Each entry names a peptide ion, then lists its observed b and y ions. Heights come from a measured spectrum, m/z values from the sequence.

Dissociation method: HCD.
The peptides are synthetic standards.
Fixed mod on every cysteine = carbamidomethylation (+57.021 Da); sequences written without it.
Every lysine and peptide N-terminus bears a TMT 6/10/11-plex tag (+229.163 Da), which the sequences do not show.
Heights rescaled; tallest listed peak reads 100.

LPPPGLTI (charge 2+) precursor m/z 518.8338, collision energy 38
132.10 18% "y1"
233.15 49% "y2"
343.25 100% "b1"
440.31 29% "b2"
537.36 3% "b3"
597.36 2% "y6"
691.43 71% "b5"
804.52 14% "b6"
905.57 2% "b7"

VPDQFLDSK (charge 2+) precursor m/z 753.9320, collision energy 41
329.24 83% "b1"
376.28 21% "y1"
426.29 1% "b2"
463.31 100% "y2"
541.32 33% "b3"
578.33 33% "y3"
669.38 9% "b4"
691.42 20% "y4"
816.45 5% "b5"
838.49 13% "y5"
929.53 1% "b6"
966.55 9% "y6"
1044.56 4% "b7"
1081.57 5% "y7"
1178.63 20% "y8"

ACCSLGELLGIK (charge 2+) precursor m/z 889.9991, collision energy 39
301.21 37% "b1"
376.28 100% "y1"
461.24 21% "b2"
489.36 19% "y2"
546.38 68% "y3"
621.27 17% "b3"
659.47 27% "y4"
708.30 29% "b4"
772.55 18% "y5"
821.38 21% "b5"
878.41 17% "b6"
901.59 6% "y6"
958.61 19% "y7"
1007.45 50% "b7"
1071.70 5% "y8"
1120.53 26% "b8"
1158.73 6% "y9"
1233.62 16% "b9"
1290.64 15% "b10"
1318.76 3% "y10"
1403.72 5% "b11"
1478.79 3% "y11"

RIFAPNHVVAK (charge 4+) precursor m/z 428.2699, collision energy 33
193.64 2% "b1(2+)"
355.88 13% "b7(3+)"
359.23 5% "b4(2+)"
376.28 28% "y1"
407.76 9% "b5(2+)"
447.31 75% "y2"
464.78 100% "b6(2+)"
533.31 39% "b7(2+)"
546.38 93% "y3"
582.85 2% "b8(2+)"
645.45 7% "y4"
717.46 3% "b4"
928.56 14% "b6"

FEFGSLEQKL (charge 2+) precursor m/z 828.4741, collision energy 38
377.24 60% "b1"
489.36 41% "y2"
506.28 100% "b2"
617.42 49% "y3"
653.35 32% "b3"
710.37 21% "b4"
746.46 32% "y4"
762.93 39% "b9(2+)"
797.40 39% "b5"
859.55 14% "y5"
910.49 24% "b6"
946.58 14% "y6"
1003.60 30% "y7"
1039.53 36% "b7"
1150.67 30% "y8"
1167.59 19% "b8"
1279.71 20% "y9"

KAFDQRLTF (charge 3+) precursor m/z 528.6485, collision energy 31
166.09 6% "y1"
267.13 6% "y2"
294.22 4% "b1(2+)"
329.74 4% "b2(2+)"
403.27 6% "b3(2+)"
460.78 100% "b4(2+)"
524.81 6% "b5(2+)"
664.38 63% "y5"
779.40 3% "y6"
926.47 4% "y7"
997.51 6% "y8"